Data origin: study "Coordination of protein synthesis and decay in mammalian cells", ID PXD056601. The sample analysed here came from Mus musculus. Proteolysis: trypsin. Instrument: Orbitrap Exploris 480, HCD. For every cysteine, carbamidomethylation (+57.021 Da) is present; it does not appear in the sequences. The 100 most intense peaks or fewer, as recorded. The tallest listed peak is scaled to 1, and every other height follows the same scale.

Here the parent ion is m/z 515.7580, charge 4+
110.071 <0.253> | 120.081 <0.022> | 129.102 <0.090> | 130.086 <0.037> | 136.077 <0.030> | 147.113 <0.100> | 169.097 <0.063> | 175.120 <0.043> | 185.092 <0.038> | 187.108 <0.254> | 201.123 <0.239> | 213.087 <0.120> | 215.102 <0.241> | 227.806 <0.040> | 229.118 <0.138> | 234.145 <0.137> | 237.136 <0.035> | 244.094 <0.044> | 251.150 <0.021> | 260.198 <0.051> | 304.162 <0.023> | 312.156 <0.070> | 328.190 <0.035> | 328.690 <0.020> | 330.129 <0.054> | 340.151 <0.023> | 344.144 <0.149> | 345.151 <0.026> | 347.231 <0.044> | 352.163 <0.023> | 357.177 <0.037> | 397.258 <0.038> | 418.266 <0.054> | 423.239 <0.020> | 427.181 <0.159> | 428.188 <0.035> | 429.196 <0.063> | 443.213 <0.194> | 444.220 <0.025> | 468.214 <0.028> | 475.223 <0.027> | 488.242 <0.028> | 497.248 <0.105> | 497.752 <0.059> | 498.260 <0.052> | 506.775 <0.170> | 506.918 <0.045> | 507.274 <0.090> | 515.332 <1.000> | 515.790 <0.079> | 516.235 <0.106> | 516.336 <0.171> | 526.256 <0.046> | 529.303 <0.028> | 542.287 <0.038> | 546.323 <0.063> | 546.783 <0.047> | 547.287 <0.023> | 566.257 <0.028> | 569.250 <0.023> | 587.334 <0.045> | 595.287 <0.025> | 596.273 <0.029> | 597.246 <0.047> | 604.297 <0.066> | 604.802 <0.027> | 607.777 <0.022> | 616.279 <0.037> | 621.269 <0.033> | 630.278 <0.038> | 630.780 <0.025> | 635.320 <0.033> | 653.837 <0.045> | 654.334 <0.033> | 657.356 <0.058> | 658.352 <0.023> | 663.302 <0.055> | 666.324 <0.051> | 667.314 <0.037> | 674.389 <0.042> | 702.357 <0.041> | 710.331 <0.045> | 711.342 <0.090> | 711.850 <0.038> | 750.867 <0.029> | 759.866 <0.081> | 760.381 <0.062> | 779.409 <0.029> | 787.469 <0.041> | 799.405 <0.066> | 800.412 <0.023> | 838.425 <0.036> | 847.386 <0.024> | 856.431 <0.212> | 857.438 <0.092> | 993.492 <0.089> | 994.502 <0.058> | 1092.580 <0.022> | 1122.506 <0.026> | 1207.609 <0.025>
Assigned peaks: imm. H at 110.071, y1-H2O at 129.102, y1-NH3 at 130.086, y1 at 147.113, PD-CO internal at 185.092, a2 at 187.108, DI-CO internal at 201.123, PD internal at 213.087, b2 at 215.102, DI internal at 229.118, VH internal at 237.136, HL internal at 251.150, y2 at 260.198, DVP internal at 312.156, b3 at 328.190, DVD internal at 330.129, DID internal at 344.144, DID internal 13C at 345.151, DVH internal at 352.163, y3 at 397.258, DVPD internal at 427.181, DVPD internal 13C at 428.188, DVDV internal at 429.196, b4 at 443.213, b4 13C at 444.220, y8-H2O²⁺ at 488.242, y8²⁺ at 497.248, y8²⁺ 13C at 497.752, y13³⁺ at 506.918, b5 at 542.287, y9²⁺ at 546.783, y9²⁺ 13C at 547.287, y4 at 587.334, y10-H2O²⁺ at 595.287, y10²⁺ at 604.297, y10²⁺ 13C at 604.802, y11²⁺ at 653.837, y11²⁺ 13C at 654.334, y5 at 702.357, y12²⁺ at 711.342, y12²⁺ 13C at 711.850, y13-H2O²⁺ at 750.867, y13²⁺ at 759.866, y6 at 799.405, y6 13C at 800.412, y7-H2O at 838.425, y7 at 856.431, y7 13C at 857.438, y8 at 993.492, y8 13C at 994.502, y9 at 1092.580, y10 at 1207.609
Likeliest peptide: VDIDVPDVDVHGPDW[Trp->Kynurenin]HLK (prob. 90%)
Theoretical neutral mass: 2059.0011 Da
Precursor mass error: +0.9 ppm
Explained intensity: 55%
Bond coverage: 16 of 17
Source protein: AHNAK nucleoprotein (Ahnak, E9Q616)
Taxon: Mus musculus
Measured neutral mass: 2059.003 Da
Order not fixed by the main ion series: V1-D2